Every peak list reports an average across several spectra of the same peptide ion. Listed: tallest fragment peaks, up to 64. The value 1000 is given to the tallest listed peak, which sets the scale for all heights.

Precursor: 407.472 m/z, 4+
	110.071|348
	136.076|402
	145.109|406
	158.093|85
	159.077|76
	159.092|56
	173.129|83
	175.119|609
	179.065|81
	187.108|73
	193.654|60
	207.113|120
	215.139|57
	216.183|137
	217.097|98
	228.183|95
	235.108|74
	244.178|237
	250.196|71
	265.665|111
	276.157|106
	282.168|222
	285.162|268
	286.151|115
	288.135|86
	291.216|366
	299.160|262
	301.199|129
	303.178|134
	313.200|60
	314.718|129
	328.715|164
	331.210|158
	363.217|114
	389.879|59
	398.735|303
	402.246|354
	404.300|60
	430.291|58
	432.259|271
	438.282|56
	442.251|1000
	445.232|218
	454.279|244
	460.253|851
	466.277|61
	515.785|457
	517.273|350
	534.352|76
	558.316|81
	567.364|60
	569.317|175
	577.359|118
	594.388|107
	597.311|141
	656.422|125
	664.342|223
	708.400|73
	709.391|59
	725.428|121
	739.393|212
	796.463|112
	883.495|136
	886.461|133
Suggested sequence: (+144.10)-VSEHFSAMFK(+144.10)R - 99%
Mods: an iTRAQ 4-plex tag on the N-terminus and an iTRAQ 4-plex tag on K10 | Calculated monoisotopic mass: 1625.8592 Da | Matched intensity: 57% | Bonds covered: 9 of 10 | Order not fixed by the main ion series: F9-K10
Annotated peaks: imm(H) at 110.071, cleaved tag at 145.109, y1-NH3 at 158.093, SA internal at 159.077, y1 at 175.119, FS-CO internal at 207.113, a1 at 216.183, FS-H2O internal at 217.097, FS internal at 235.108, b1 at 244.178, b4++ at 299.160, b2-H2O at 313.200, b2 at 331.210, y4++ at 363.217, y8+++ at 389.879, y5++ at 398.735, y2-NH3 at 430.291, a3 at 432.259, y6++ at 442.251, b3 at 460.253, y7++ at 515.785, a4 at 569.317, y3-NH3 at 577.359, y3 at 594.388, b4 at 597.311, y4-NH3 at 708.400, y4 at 725.428, y5 at 796.463, y6 at 883.495

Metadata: The analysed material came from Plasmodium falciparum. For these spectra the fragmentation method was HCD.